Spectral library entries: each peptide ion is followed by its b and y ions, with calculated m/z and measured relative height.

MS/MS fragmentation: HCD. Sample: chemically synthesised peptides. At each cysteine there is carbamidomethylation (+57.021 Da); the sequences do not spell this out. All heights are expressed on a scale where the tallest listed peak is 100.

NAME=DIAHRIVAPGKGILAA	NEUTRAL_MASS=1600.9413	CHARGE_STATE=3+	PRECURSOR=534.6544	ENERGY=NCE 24
peak	m/z	relative abundance	label
1	161.092	19	y(2)
2	229.118	31	b(2)
3	300.155	7	b(3)
4	353.703	27	b(6)²⁺
5	363.729	51	y(8)²⁺
6	403.238	50	b(7)²⁺
7	438.756	100	b(8)²⁺
8	651.904	32	y(13)²⁺
9	664.893	14	b(13)²⁺
10	721.436	29	b(14)²⁺
11	726.451	55	y(8)
12	756.954	20	b(15)²⁺
13	797.488	26	y(9)
14	805.468	15	b(7)
15	876.505	24	b(8)
END

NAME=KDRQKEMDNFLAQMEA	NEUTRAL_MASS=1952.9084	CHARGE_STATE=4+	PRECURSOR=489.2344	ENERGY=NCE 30
peak	m/z	relative abundance	label
1	219.098	8	y(2)
2	244.129	5	b(2)
3	350.138	7	y(3)
4	382.517	2	b(9)³⁺
5	431.540	10	b(10)³⁺
6	469.235	10	b(11)³⁺
7	492.914	15	b(12)³⁺
8	516.251	2	b(8)²⁺
9	535.600	5	b(13)³⁺
10	549.234	3	y(5)
11	573.272	24	b(9)²⁺
12	646.806	100	b(10)²⁺
13	703.348	71	b(11)²⁺
14	738.867	73	b(12)²⁺
15	802.896	89	b(13)²⁺
16	868.416	9	b(14)²⁺
END

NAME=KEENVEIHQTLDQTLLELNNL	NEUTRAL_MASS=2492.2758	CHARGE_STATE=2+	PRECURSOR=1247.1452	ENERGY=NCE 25
peak	m/z	relative abundance	label
1	360.188	9	y(3)
2	473.272	20	y(4)
3	600.299	15	b(5)
4	602.314	31	y(5)
5	715.398	24	y(6)
6	729.341	18	b(6)
7	828.483	10	y(7)
8	842.425	51	b(7)
9	889.950	27	b(15)²⁺
10	929.530	9	y(8)
11	946.492	40	b(16)²⁺
12	979.484	26	b(8)
13	1011.013	97	b(17)²⁺
14	1057.589	22	y(9)
15	1067.555	100	b(18)²⁺
16	1107.543	22	b(9)
17	1124.576	73	b(19)²⁺
18	1181.598	75	b(20)²⁺
19	1208.591	8	b(10)
20	1321.675	9	b(11)
21	1436.702	17	b(12)
END

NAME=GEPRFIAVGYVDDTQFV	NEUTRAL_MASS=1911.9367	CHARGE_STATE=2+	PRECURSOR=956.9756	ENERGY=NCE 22
peak	m/z	relative abundance	label
1	118.086	2	y(1)
2	187.071	2	b(2)
3	265.155	29	y(2)
4	393.213	13	y(3)
5	440.225	3	b(4)
6	494.261	6	y(4)
7	545.788	3	b(10)²⁺
8	587.294	3	b(5)
9	595.322	2	b(11)²⁺
10	609.288	4	y(5)
11	700.378	29	b(6)
12	710.349	3	b(13)²⁺
13	724.315	8	y(6)
14	760.873	19	b(14)²⁺
15	771.415	27	b(7)
16	823.383	11	y(7)
17	824.902	59	b(15)²⁺
18	863.944	61	y(15)²⁺
19	870.483	66	b(8)
20	898.436	100	b(16)²⁺
21	927.505	8	b(9)
22	986.447	3	y(8)
23	1043.468	30	y(9)
24	1090.568	22	b(10)
25	1142.536	12	y(10)
26	1189.636	29	b(11)
27	1213.573	13	y(11)
28	1304.663	7	b(12)
29	1419.690	8	b(13)
30	1520.738	9	b(14)
31	1648.797	10	b(15)
END

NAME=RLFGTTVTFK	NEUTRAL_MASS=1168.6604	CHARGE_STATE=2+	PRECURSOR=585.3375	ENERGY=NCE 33
peak	m/z	relative abundance	label
1	147.113	74	y(1)
2	270.192	3	b(2)
3	294.181	76	y(2)
4	377.211	4	y(7)²⁺
5	388.227	3	b(7)²⁺
6	395.229	38	y(3)
7	417.261	2	b(3)
8	438.751	20	b(8)²⁺
9	474.282	4	b(4)
10	494.297	4	y(4)
11	575.330	14	b(5)
12	595.345	3	y(5)
13	676.378	70	b(6)
14	753.414	4	y(7)
15	775.446	72	b(7)
16	876.494	100	b(8)
17	900.483	6	y(8)
18	1013.567	5	y(9)
19	1023.562	39	b(9)
END

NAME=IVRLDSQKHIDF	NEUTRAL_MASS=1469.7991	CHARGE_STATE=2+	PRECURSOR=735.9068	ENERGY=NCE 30
peak	m/z	relative abundance	label
1	166.086	3	y(1)
2	281.113	3	y(2)
3	531.256	26	y(4)
4	539.312	43	b(9)²⁺
5	595.854	100	b(10)²⁺
6	597.372	18	b(5)
7	653.367	79	b(11)²⁺
8	812.462	9	b(7)
9	874.442	5	y(7)
10	940.557	56	b(8)
11	1077.616	8	b(9)
END

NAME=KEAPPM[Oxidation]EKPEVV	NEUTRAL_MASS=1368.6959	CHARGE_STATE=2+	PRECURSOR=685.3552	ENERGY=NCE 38
peak	m/z	relative abundance	label
1	118.086	12	y(1)
2	217.155	27	y(2)
3	258.145	35	b(2)
4	329.182	100	b(3)
5	424.215	5	y(7)²⁺
6	426.235	17	b(4)
7	443.250	39	y(4)
8	472.742	11	y(8)²⁺
9	512.760	5	b(9)²⁺
10	521.268	54	y(9)²⁺
11	571.345	24	y(5)
12	577.282	15	b(10)²⁺
13	670.323	17	b(6)
14	700.388	10	y(6)
15	799.365	23	b(7)
16	927.460	18	b(8)
17	944.476	44	y(8)
18	1041.529	53	y(9)
19	1112.566	9	y(10)
END

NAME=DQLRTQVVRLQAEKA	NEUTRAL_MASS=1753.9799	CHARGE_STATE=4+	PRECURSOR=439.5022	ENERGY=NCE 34
peak	m/z	relative abundance	label
1	209.618	1	y(4)²⁺
2	218.150	44	y(2)
3	244.093	61	b(2)
4	257.143	3	b(4)²⁺
5	305.519	1	y(8)³⁺
6	307.666	2	b(5)²⁺
7	338.542	2	y(9)³⁺
8	347.193	6	y(3)
9	357.177	3	b(3)
10	371.696	1	b(6)²⁺
11	381.228	8	y(10)³⁺
12	408.240	12	y(7)²⁺
13	414.910	1	y(11)³⁺
14	418.230	8	y(4)
15	446.593	4	b(11)³⁺
16	457.775	65	y(8)²⁺
17	466.944	41	y(12)³⁺
18	470.272	3	b(12)³⁺
19	504.639	100	y(13)³⁺
20	507.309	39	y(9)²⁺
21	513.286	4	b(13)³⁺
22	546.288	2	y(5)
23	547.325	6	y(14)³⁺
24	614.326	2	b(5)
25	621.862	4	y(11)²⁺
26	659.372	2	y(6)
27	704.905	2	b(12)²⁺
28	742.384	3	b(6)
29	815.473	1	y(7)
END

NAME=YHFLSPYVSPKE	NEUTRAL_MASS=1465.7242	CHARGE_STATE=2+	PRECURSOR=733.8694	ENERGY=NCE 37
peak	m/z	relative abundance	label
1	148.060	1	y(1)
2	276.155	20	y(2)
3	301.130	100	b(2)
4	373.208	34	y(3)
5	448.198	45	b(3)
6	460.240	23	y(4)
7	559.309	4	y(5)
8	561.282	4	b(4)
9	648.314	8	b(5)
10	652.338	2	y(11)²⁺
11	722.372	1	y(6)
12	745.367	3	b(6)
13	819.425	13	y(7)
14	906.457	7	y(8)
15	908.430	3	b(7)
16	1007.499	1	b(8)
17	1019.541	6	y(9)
18	1094.531	1	b(9)
19	1166.609	9	y(10)
END